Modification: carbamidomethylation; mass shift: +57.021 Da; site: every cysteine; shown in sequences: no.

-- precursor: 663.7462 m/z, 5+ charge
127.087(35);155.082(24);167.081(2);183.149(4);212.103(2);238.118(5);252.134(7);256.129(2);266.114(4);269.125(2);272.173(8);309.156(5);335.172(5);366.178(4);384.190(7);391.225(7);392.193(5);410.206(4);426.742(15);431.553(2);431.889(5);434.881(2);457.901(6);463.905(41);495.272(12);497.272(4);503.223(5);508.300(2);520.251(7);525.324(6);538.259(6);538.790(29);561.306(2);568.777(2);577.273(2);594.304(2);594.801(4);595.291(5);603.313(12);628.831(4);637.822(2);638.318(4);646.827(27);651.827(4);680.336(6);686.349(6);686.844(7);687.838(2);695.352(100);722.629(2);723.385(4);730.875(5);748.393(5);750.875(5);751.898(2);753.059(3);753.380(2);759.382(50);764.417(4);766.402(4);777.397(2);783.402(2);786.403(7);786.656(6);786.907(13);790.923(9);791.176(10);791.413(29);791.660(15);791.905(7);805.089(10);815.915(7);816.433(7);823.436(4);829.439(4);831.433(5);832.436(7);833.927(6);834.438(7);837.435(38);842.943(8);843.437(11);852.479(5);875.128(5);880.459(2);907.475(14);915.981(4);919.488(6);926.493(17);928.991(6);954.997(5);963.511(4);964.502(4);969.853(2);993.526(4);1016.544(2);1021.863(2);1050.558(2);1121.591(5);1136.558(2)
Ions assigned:
y2+	272.173
y4+	525.324
y7++	391.225
y8+	852.479
y8++	426.742
y9++	495.272
y10++	538.790
y11++	603.313
y12++	646.827
y12+++	431.553
y13++	695.352
y13+++	463.905
y14++	730.875
y15++	759.382
y16++	815.915
y18++	915.981
y23+++	805.089
y24+++	837.435
y25+++	875.128
y26+++	907.475
y27+++	926.493
y30+++	1021.863
b2+	155.082
b3+	252.134
b4+	309.156
b5+	410.206
b6+	538.259
b7+	595.291
b16++	786.403
b17++	842.943
b20++	963.511
y4-NH3+	508.300
y7-NH3+	764.417
y11-H2O++	594.304
y11-NH3++	594.801
y12-H2O++	637.822
y12-NH3++	638.318
y13-H2O++	686.349
y13-NH3++	686.844
y15-NH3++	750.875
b5-H2O+	392.193
b6-H2O+	520.251
b7-H2O+	577.273
b16-H2O++	777.397
b17-H2O++	833.927
b19-NH3++	919.488
b20-NH3++	954.997
a2+	127.087
internal PGT-H2O	238.118
internal PGT	256.129
internal PGTQ	384.190
internal PPAREE	680.336
Top hit: GPPGTQGPLPPAREESLLGAPSESHAGAQPRPR [99%]
Monoisotopic mass: 3313.6916 Da
Intensity explained: 71%
Bonds covered: 23 of 32
From protein: Ras association domain-containing protein 7 (RASSF7, Q02833)
Protein positions: 312-344
Organism: Homo sapiens
Measured neutral mass: 3313.695 Da

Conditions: Species sampled: Homo sapiens. The proteins underwent trypsin digestion. Fragmentation used: HCD.